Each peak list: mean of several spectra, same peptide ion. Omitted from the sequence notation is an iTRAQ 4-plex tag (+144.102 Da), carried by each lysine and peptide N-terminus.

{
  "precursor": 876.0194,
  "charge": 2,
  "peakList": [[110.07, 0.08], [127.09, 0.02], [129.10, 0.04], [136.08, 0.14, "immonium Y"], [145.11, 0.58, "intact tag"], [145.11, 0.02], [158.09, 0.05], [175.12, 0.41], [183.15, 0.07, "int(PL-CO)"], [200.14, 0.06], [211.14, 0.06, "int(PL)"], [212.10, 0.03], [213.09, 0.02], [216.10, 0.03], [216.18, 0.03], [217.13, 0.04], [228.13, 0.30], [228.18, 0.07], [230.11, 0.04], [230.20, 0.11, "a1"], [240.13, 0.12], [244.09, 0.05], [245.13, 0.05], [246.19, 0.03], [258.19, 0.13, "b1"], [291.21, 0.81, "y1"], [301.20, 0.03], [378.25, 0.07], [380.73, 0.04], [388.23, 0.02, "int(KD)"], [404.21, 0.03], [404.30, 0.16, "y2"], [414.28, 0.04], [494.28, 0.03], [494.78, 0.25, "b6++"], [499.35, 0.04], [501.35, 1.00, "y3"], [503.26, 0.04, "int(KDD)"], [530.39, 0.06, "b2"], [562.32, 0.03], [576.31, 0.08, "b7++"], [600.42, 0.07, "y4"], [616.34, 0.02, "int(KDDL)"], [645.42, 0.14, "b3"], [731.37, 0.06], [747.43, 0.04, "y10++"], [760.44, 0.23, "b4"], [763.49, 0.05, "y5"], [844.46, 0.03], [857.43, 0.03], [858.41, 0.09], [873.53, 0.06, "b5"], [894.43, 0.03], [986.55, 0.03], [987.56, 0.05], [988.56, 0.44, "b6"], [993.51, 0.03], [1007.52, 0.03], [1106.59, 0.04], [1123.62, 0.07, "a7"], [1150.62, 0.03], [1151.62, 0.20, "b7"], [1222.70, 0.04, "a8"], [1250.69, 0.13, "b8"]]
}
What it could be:
* IKDDLDYVPLK (0.99)
Elemental formula: C73[13C]9H135N16[15N]3O22 | Monoisotopic mass: 1750.0242 Da | Cleavages seen: 10 of 10 | Protein match: Inositol-3-phosphate synthase 1 (INO1, Q8I3Y8)

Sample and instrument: Species: Plasmodium falciparum. Fragment ions were generated by HCD.